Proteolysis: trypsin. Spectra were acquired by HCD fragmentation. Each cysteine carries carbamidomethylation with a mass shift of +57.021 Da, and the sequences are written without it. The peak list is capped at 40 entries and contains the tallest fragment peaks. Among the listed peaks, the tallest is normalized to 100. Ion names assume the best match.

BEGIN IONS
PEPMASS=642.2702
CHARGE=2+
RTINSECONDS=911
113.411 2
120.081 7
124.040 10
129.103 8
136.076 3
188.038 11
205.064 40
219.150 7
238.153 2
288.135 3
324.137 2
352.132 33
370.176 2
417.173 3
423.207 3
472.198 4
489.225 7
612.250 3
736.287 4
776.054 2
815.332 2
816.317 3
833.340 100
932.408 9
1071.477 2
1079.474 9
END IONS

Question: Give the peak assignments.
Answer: y4 = 489.225, y6 = 736.287, y7 = 833.340, y7²⁺ = 417.173, y8 = 932.408, y9 = 1079.474, b2 = 205.064, b3 = 352.132, y4-NH3 = 472.198, y7-H2O = 815.332, y7-NH3 = 816.317, b3-CH4SO = 288.135, a3 = 324.137, F immonium = 120.081

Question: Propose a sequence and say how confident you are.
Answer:
  GM(+15.99)FVPSCPGCR, near certain, 99%